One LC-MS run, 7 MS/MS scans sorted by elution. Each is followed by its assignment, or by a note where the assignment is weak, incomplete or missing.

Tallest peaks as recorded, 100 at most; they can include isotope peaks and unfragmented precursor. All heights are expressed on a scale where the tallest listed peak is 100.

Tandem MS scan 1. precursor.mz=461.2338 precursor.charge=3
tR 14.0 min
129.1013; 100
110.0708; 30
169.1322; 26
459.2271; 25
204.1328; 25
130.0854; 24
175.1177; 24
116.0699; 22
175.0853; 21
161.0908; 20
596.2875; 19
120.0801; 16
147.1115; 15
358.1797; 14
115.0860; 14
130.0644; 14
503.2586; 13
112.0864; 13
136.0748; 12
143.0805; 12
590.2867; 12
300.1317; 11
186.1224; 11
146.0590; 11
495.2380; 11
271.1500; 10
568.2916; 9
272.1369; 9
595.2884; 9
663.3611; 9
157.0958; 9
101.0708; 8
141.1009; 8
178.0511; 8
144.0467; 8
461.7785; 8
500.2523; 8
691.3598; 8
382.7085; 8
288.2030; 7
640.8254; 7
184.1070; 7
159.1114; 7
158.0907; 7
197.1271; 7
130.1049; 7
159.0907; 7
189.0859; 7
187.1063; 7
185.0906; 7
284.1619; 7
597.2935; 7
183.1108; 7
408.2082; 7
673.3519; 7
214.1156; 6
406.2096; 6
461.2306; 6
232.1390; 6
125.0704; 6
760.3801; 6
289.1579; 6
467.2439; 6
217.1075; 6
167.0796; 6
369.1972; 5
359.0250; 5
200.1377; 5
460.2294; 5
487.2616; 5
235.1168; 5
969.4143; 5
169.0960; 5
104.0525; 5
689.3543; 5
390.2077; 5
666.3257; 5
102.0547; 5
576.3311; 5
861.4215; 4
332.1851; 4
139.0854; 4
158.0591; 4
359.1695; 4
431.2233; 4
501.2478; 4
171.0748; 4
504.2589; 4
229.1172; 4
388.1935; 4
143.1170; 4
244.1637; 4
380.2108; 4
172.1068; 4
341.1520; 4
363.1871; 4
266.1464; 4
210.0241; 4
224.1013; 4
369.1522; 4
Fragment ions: 110.0708 (imm. H); 112.0864 (imm. R-NH3); 129.1013 (y1-H2O); 130.0854 (y1-NH3); 130.1049 (y1-H2O iso1); 147.1115 (y1); 159.0907 (imm. W); 161.0908 (a2); 171.0748 (b2-H2O); 186.1224 (y2-H2O); 187.1063 (y2-NH3); 189.0859 (b2); 204.1328 (y2); 271.1500 (int. GGR); 358.1797 (int. SGGR); 388.1935 (b8-NH3(2+)); 406.2096 (y3); 408.2082 (int. GGRH); 431.2233 (b9-H2O(2+)); 459.2271 (b5); 460.2294 (b5 iso1); 461.2306 (precursor(3+)); 503.2586 (y4); 504.2589 (y4 iso1); 568.2916 (a6); 590.2867 (y5); 596.2875 (b6); 597.2935 (b6 iso1); 640.8254 (y12(2+)); 689.3543 (y6); 861.4215 (b9-H2O)
Proposed peptides:
1. TSGGRHPVSPW(ox)GK	medium, 65%
2. TSGGRHPVSP(ox)WGK	very low, 5%
3. another sequence or form	very low, 30%
Measured neutral mass: 1380.680 Da

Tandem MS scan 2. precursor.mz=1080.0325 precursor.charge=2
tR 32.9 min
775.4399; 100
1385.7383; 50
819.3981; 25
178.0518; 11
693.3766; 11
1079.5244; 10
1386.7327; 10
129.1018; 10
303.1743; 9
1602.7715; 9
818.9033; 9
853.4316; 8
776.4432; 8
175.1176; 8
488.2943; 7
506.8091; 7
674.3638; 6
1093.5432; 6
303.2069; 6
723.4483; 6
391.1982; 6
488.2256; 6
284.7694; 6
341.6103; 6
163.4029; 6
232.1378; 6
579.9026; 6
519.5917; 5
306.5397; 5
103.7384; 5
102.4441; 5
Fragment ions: 175.1176 (y1); 232.1378 (y2); 303.1743 (y3); 488.2943 (y5); 674.3638 (y6); 1079.5244 (precursor(2+))
Proposed peptides:
1. ATVGEVGNAEQSNINWGKAGR with an M+1 precursor	fairly high, 90%
PTMs: none; Elemental formula: C90H144N30O32; Theoretical neutral mass: 2157.0563 Da; Intensity explained: 12%; Measured neutral mass: 2158.050 Da (M+1 peak); Residues whose order the peaks leave open: A1-N15, G17-K18

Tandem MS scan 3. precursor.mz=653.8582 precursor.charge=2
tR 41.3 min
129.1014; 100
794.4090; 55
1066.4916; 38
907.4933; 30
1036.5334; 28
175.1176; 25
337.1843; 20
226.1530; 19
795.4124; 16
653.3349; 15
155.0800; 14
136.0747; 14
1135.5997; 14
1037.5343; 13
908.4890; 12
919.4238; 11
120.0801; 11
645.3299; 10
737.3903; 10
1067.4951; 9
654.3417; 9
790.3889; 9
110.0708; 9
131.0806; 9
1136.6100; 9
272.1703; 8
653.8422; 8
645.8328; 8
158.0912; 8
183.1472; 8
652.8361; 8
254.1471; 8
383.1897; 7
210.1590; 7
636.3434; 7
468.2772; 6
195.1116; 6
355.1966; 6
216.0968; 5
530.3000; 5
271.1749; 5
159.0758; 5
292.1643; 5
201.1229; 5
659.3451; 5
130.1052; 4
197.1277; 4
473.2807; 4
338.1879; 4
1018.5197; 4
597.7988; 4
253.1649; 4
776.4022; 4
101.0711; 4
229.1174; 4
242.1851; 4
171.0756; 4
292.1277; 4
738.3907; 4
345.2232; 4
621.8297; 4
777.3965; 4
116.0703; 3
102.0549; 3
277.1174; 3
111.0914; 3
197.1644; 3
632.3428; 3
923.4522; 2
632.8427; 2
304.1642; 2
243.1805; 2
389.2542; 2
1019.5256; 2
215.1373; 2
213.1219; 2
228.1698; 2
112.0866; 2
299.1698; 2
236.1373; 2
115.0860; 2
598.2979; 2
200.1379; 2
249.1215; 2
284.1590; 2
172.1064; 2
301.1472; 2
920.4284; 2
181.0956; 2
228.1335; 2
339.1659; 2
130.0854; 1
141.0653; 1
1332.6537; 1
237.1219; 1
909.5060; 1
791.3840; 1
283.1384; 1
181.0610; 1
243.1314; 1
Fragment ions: 101.0711 (imm. Q); 102.0549 (imm. E); 112.0866 (imm. R-NH3); 136.0747 (imm. Y); 158.0912 (y1-NH3); 172.1064 (b1); 175.1176 (y1); 243.1805 (a2); 253.1649 (b2-H2O); 254.1471 (b2-NH3); 271.1749 (b2); 299.1698 (int. QGL); 345.2232 (y3); 383.1897 (b3-NH3); 473.2807 (y4); 636.3434 (y5); 737.3903 (y6); 738.3907 (y6 iso1); 776.4022 (y7-H2O); 794.4090 (y7); 795.4124 (y7 iso1); 907.4933 (y8); 908.4890 (y8 iso1); 1018.5197 (y9-H2O); 1019.5256 (y9-H2O iso1); 1036.5334 (y9); 1037.5343 (y9 iso1); 1135.5997 (y10); 1136.6100 (y10 iso1)
Proposed peptides:
1. (carb)-KVEIGTYQGLR	fairly high, 85%
2. another sequence or form	very low, 15%
PTMs: carbamylation on the N-terminus; Elemental formula: C57H95N17O18; Theoretical neutral mass: 1305.7041 Da; Precursor error: -1.7 ppm; Intensity explained: 38%; Measured neutral mass: 1305.702 Da; Residues whose order the peaks leave open: G9-L10

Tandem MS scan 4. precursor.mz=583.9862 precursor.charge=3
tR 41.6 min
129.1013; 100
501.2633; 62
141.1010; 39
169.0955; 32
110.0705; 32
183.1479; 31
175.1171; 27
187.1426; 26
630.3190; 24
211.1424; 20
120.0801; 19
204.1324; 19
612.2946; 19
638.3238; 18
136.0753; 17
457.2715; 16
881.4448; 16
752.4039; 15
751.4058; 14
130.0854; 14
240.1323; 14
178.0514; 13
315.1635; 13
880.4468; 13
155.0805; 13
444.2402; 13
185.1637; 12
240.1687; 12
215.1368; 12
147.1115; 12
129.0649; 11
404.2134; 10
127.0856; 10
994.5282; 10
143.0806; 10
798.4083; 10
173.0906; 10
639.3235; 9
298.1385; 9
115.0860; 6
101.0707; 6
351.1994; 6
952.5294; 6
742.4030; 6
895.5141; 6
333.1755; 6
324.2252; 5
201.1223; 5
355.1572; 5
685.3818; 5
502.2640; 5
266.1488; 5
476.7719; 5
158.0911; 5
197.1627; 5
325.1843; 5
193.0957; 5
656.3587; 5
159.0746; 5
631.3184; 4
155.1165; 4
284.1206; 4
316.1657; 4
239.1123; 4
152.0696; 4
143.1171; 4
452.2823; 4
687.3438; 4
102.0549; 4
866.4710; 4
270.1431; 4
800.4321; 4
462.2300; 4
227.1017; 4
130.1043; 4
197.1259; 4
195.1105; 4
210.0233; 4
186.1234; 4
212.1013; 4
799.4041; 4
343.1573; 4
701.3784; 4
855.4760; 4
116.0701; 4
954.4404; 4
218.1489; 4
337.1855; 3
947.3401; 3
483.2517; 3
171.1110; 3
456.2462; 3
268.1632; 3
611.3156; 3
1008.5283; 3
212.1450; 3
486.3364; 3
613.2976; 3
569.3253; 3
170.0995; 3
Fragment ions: 101.0707 (imm. Q); 102.0549 (imm. E); 120.0801 (imm. F); 129.1013 (y1-H2O); 130.0854 (y1-NH3); 130.1043 (y1-H2O iso1); 147.1115 (y1); 158.0911 (b3-H2O(2+)); 240.1323 (int. APA); 266.1488 (int. PAP); 284.1206 (int. GEP); 298.1385 (int. EPA); 315.1635 (y5(2+)); 324.2252 (int. PLL); 333.1755 (y2); 337.1855 (int. PAPA); 355.1572 (int. PAE(cam)); 404.2134 (y3); 452.2823 (int. PLLQ); 462.2300 (b4); 476.7719 (y8(2+)); 483.2517 (y4-H2O); 501.2633 (y4); 502.2640 (y4 iso1); 611.3156 (y5-H2O); 612.2946 (y5-NH3); 613.2976 (y5-NH3 iso1); 630.3190 (b6); 631.3184 (b6 iso1); 742.4030 (y6); 798.4083 (b8); 952.5294 (y8)
Proposed peptides:
1. FKGEPAPAPLLQPAE(cam)K	medium, 75%
2. another sequence or form	very low, 25%
Measured neutral mass: 1748.937 Da

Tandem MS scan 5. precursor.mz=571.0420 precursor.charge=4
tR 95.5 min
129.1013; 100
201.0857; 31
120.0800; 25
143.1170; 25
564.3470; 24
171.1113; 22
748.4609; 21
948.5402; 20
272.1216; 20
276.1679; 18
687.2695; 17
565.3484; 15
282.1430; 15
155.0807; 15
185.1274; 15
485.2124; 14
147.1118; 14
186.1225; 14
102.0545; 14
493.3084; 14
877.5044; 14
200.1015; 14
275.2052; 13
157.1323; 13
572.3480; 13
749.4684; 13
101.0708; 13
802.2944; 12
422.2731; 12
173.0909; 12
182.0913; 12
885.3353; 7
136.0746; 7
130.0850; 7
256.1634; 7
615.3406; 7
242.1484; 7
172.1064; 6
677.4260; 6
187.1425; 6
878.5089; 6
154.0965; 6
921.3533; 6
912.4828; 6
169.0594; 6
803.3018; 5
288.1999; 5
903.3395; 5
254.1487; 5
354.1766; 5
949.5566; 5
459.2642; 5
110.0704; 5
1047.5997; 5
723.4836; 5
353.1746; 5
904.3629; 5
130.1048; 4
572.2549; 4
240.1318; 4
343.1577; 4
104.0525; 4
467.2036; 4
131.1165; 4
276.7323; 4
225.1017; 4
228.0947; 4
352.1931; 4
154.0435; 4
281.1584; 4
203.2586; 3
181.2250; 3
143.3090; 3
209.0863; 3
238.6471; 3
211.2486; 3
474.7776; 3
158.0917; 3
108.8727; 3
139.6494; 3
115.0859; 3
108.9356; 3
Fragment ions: 101.0708 (imm. Q); 102.0545 (a1); 104.0525 (imm. M); 120.0800 (imm. F); 129.1013 (y1-H2O); 130.0850 (y1-NH3); 130.1048 (y1-H2O iso1); 147.1118 (y1); 169.0594 (b2-H2O); 238.6471 (y4-NH3(2+)); 242.1484 (int. AVA); 256.1634 (int. AIA); 272.1216 (int. AEA); 275.2052 (y2); 354.1766 (b4-H2O); 422.2731 (y3); 474.7776 (y9(2+)); 485.2124 (b5-H2O); 493.3084 (y4); 564.3470 (y5); 565.3484 (y5 iso1); 615.3406 (y12-NH3(2+)); 677.4260 (y6); 687.2695 (b7-H2O); 748.4609 (y7); 749.4684 (y7 iso1); 802.2944 (b8-H2O); 803.3018 (b8-H2O iso1); 877.5044 (y8); 878.5089 (y8 iso1); 903.3395 (b9-H2O); 921.3533 (b9); 948.5402 (y9); 1047.5997 (y10)
Proposed peptides:
1. EGGKMSDDTLQAVAEAIAAFKK with an M+1 precursor	high, 99%
PTMs: none; Elemental formula: C98H162N26O34S; Theoretical neutral mass: 2279.1467 Da; Intensity explained: 55%; Measured neutral mass: 2280.139 Da (M+1 peak); Residues whose order the peaks leave open: E1-T9, L10-A12

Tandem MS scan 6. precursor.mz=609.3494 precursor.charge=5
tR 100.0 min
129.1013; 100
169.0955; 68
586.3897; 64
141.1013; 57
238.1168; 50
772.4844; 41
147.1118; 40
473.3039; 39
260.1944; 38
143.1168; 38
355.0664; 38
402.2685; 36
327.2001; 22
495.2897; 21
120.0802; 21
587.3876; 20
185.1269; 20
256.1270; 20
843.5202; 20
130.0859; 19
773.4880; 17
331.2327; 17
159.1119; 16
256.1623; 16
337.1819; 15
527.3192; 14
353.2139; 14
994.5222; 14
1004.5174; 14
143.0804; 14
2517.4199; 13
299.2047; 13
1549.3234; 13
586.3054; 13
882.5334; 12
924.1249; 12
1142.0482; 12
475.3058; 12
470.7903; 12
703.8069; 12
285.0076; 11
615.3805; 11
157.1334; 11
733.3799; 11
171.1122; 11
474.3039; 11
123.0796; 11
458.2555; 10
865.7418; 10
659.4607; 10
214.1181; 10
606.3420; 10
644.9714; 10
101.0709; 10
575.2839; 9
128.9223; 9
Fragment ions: 101.0709 (imm. Q); 120.0802 (imm. F); 129.1013 (y1-H2O); 130.0859 (y1-NH3); 143.1168 (a2); 147.1118 (y1); 171.1122 (b2); 214.1181 (int. AAA); 238.1168 (int. PAS-H2O); 256.1270 (int. PAS); 256.1623 (int. LAA); 260.1944 (y2); 327.2001 (int. LAAA); 331.2327 (y3); 402.2685 (y4); 458.2555 (int. LDTK); 470.7903 (y10(2+)); 473.3039 (y5); 474.3039 (y5 iso1); 586.3054 (b6); 586.3897 (y6); 587.3876 (y6 iso1); 733.3799 (b7); 772.4844 (y8); 773.4880 (y8 iso1); 843.5202 (y9); 994.5222 (b19(2+)); 1004.5174 (b10)
Proposed peptides:
1. VAGTKEFVTALQLDTKLDGIPASVLAAALK with an M+2 precursor	fairly high, 90%
PTMs: none; Elemental formula: C138H234N34O42; Theoretical neutral mass: 3039.7220 Da; Intensity explained: 60%; Measured neutral mass: 3041.711 Da (M+2 peak); Residues whose order the peaks leave open: V1-A2, G3-E6, V8-A10, L11-G19, S23-V24

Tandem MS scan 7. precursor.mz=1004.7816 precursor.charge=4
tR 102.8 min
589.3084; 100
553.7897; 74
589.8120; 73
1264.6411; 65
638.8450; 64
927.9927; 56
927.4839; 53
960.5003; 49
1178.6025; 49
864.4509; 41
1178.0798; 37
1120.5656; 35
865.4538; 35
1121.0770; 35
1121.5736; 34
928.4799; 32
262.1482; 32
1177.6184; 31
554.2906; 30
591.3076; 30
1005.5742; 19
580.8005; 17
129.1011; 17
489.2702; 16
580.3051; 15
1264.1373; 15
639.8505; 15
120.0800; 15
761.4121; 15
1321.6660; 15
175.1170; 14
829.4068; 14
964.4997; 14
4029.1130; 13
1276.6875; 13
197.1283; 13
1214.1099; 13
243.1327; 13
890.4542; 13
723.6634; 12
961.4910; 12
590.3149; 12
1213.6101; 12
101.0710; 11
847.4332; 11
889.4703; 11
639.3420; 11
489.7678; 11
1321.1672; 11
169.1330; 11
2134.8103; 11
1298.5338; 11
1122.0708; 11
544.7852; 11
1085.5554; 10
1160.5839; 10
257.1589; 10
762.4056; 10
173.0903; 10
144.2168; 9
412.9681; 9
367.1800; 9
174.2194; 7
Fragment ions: 101.0710 (a1); 169.1330 (int. PV-CO); 173.0903 (int. TA); 175.1170 (y1); 197.1283 (int. PV); 243.1327 (int. LE); 262.1482 (y2); 367.1800 (b7-H2O(2+)); 489.2702 (b9(2+)); 489.7678 (b9(2+) iso1); 544.7852 (b10-H2O(2+)); 553.7897 (b10(2+)); 554.2906 (b10(2+) iso1); 580.3051 (b11-H2O(2+)); 580.8005 (b11-NH3(2+)); 589.3084 (b11(2+)); 589.8120 (b11(2+) iso1); 590.3149 (b11(2+) iso2); 591.3076 (y5); 638.8450 (b12(2+)); 639.3420 (b12(2+) iso1); 761.4121 (y7); 847.4332 (b8-NH3); 864.4509 (b8); 865.4538 (b8 iso1); 889.4703 (y8); 927.4839 (y17(2+)); 927.9927 (y17(2+) iso1); 960.5003 (y9); 1085.5554 (b31(3+)); 1120.5656 (y21(2+)); 1121.0770 (y21(2+) iso1); 1121.5736 (y21(2+) iso2); 1122.0708 (y21(2+) iso3); 1160.5839 (b11-NH3); 1177.6184 (b11); 1178.0798 (y22(2+)); 1213.6101 (y23(2+)); 1214.1099 (y23(2+) iso1); 1264.1373 (y24(2+)); 1264.6411 (y24(2+) iso1); 1276.6875 (b12)
Proposed peptides:
1. QGLHIDSLLEAVVLTADASLDLRANPVQDAQGISIESR with an M+1 precursor	fairly high, 90%
PTMs: none; Elemental formula: C172H288N50O60; Theoretical neutral mass: 4014.1022 Da; Intensity explained: 79%; Measured neutral mass: 4015.097 Da (M+1 peak); Residues whose order the peaks leave open: Q1-L8, V13-L14, A18-D21, L22-D29, G32-I33, S34-E36

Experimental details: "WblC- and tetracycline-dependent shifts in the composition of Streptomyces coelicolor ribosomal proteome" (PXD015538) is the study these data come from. The biological material was derived from Streptomyces coelicolor A3(2). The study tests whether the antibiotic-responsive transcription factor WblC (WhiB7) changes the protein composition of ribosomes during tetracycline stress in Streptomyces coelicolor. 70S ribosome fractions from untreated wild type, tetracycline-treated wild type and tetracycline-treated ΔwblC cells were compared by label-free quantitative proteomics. YEME cultures treated with 0.25 µg/ml tetracycline for 2 h; 70S ribosomes purified by sucrose gradient, urea denatured, reduced, alkylated, trypsin digested, C18 cleaned; nanoLC C18 100 min gradient, Q Exactive HCD, label-free quantification in MaxQuant. Digestion was done with trypsin. Measured on Q Exactive (HCD).